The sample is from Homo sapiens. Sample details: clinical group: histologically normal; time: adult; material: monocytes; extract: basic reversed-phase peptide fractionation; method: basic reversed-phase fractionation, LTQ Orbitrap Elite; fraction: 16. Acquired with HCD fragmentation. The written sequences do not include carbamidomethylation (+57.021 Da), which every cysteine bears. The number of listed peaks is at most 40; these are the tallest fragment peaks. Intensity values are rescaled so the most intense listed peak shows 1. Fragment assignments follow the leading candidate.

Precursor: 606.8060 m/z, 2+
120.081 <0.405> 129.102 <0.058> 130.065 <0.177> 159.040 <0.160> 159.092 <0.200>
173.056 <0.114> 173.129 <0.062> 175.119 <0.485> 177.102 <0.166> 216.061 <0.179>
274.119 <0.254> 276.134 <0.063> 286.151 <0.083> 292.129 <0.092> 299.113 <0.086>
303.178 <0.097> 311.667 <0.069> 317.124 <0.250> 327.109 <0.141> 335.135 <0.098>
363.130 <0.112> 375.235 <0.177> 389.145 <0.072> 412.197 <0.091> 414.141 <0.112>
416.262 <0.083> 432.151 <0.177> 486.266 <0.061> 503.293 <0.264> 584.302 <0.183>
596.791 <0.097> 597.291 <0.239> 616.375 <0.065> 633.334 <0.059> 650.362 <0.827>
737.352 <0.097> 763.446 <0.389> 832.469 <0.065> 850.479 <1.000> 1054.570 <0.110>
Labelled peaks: y1 (175.119), y3 (375.235), y4 (503.293), y5 (650.362), y6 (763.446), y7 (850.479), y9 (1054.570), b1 (159.040), b2 (216.061), b3 (363.130), y4-17 (486.266), y5-17 (633.334), y7-18 (832.469), b4-18 (432.151), a3 (335.135), int GFS-18 (274.119), int FQ (276.134), int GFS (292.129), imm F (120.081)
Best candidate: (+43.01)-DGFSLFQSLR (confident)
Elemental formula: C54H81N15O17
Theoretical neutral mass: 1211.5935 Da
Mass error: +3.3 ppm
Bonds covered: 8 of 9
Taxon: Homo sapiens